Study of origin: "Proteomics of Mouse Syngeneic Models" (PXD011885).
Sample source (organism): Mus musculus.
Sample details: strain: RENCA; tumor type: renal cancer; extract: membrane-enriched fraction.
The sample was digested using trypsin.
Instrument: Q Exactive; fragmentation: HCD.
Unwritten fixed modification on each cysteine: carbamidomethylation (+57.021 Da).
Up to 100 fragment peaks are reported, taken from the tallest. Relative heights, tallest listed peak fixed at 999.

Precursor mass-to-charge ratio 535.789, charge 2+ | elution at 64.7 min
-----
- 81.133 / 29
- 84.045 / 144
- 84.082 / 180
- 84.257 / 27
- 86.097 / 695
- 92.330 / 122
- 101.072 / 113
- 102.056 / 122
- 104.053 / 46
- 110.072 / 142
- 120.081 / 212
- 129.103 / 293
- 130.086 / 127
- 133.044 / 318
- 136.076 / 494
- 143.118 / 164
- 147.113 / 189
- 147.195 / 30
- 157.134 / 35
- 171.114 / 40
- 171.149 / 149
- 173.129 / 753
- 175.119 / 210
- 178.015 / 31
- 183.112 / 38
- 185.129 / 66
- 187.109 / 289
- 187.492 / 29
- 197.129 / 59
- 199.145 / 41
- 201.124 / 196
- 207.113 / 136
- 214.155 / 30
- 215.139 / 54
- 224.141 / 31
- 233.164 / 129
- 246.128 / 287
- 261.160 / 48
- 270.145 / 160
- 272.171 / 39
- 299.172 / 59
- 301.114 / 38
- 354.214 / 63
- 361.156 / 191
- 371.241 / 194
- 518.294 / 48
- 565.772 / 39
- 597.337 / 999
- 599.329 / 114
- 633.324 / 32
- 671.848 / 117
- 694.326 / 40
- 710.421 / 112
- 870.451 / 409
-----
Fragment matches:
y1+ +R	175.119
y3+ +PV	371.241
y5+ +PE	597.337
y5++	299.172
y6+ +I	710.421
y7+ +C	870.451
b2+ +TV	201.124
b3+ +C	361.156
y3-NH3+	354.214
b2-H2O+	183.112
a2+	173.129
int. PV	197.129
immonium E-H2O	84.045
immonium L/I	86.097
immonium E	102.056
immonium C(cam)	133.044
Rank 1: TVCIPEPVR (99%)
Chemical formula: C46H79N13O14S | Theoretical neutral mass: 1069.5590 Da | Share of listed intensity explained: 52% | Backbone bonds with an ion: 5 of 8 | Source protein: Phospholipase A1 member A (Pla1a, Q8VI78) | Position in protein: 432-440 | Measured neutral mass: 1069.563 Da